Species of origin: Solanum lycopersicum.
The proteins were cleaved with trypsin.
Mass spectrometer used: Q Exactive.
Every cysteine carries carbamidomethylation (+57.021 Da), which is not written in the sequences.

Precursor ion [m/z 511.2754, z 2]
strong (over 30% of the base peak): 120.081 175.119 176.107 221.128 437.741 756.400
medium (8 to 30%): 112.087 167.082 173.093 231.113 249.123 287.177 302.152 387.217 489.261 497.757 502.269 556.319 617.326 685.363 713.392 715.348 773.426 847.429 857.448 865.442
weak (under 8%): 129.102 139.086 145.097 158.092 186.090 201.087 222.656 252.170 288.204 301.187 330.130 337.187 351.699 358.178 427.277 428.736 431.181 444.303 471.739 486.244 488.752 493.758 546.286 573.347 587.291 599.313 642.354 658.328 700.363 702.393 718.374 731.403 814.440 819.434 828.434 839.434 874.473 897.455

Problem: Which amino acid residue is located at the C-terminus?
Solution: The residue is arginine (R).

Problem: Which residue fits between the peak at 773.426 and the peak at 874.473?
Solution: gap=101.047; residue=threonine (T); residue mass=101.048

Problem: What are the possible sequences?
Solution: FTAEELRR
Conf.: 99%

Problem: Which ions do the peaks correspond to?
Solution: {"immonium F": 120.08, "y1": 175.12, "a2": 221.13, "y6-NH3": 756.40, "y7 2+": 437.74, "b2-H2O": 231.11, "y7-NH3": 857.45, "y6": 773.43, "b2": 249.12, "y5-NH3": 685.36, "prec-H2O 2+": 502.27, "y6 2+": 387.22, "y4-NH3": 556.32, "y4 2+": 287.18, "b7": 847.43, "b3-H2O": 302.15, "immonium R-NH3": 112.09, "TA internal": 173.09, "TA-CO internal": 145.10, "y7": 874.47, "y5": 702.39, "y3": 444.30, "y3-NH3": 427.28, "y4": 573.35, "AE internal": 201.09, "y5 2+": 351.70, "y7-H2O 2+": 428.74, "a7": 819.43, "AEE internal": 330.13, "y1-NH3": 158.09}

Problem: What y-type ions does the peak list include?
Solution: y1, y3, y4, y5, y6 and y7.

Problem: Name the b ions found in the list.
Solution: b2 and b7.